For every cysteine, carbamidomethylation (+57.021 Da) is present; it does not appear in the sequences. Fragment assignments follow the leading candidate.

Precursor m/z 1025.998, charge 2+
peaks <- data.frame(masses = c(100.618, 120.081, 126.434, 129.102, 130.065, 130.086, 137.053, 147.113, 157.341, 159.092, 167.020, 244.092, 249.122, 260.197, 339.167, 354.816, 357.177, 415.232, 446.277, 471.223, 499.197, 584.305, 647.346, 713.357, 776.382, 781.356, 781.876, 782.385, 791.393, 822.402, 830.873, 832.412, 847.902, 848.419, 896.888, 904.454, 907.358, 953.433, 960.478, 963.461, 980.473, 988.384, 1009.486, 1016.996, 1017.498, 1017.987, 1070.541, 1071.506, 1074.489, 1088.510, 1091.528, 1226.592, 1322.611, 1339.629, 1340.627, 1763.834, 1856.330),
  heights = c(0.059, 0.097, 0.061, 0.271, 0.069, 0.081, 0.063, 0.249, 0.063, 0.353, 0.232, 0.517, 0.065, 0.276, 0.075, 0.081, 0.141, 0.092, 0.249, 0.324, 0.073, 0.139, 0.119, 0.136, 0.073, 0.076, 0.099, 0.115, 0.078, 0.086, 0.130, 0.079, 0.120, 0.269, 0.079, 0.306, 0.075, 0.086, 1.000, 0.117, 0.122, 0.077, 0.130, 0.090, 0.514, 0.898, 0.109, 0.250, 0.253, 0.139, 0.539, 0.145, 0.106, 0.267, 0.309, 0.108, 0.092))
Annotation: 147.113 y1 +K, 260.197 y2 +L, 446.277 y3 +W, 647.346 y5 +SN, 776.382 y6 +E, 960.478 y8 +PS, 1339.629 y11 +NHQ, 847.902 y14²⁺ +NLQ, 904.454 y15²⁺ +L, 244.092 b2 +NE, 357.177 b3 +L, 471.223 b4 +N, 584.305 b5 +L, 963.461 b8 +QNH, 1091.528 b9 +Q, 129.102 y1-H2O, 130.086 y1-NH3, 1070.541 y9-H2O, 1071.506 y9-NH3, 1322.611 y11-NH3, 781.876 y13-H2O²⁺, 782.385 y13-NH3²⁺, 339.167 b3-H2O, 1074.489 b9-NH3, 1016.996 precursor-H2O²⁺, 1017.498 precursor-NH3²⁺, 159.092 immonium W, 1340.627 y11 13C
Plausible peptides:
1. NELNLQNHQPSESNWLK | 0.99
Explained intensity: 65%
Backbone bonds with an ion: 12 of 16
Source protein: Cingulin-like protein 1 (CGNL1, Q0VF96)
Organism: Homo sapiens
Observed mass: 2049.981 Da
Order not fixed by the main ion series: N1-E2, N7-H8, P10-S11, S13-N14

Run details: Species: Homo sapiens. Sample details: method: Q Exactive, LC-MS/MS. Enzyme used for proteolysis: trypsin. Peptide fragmentation: HCD.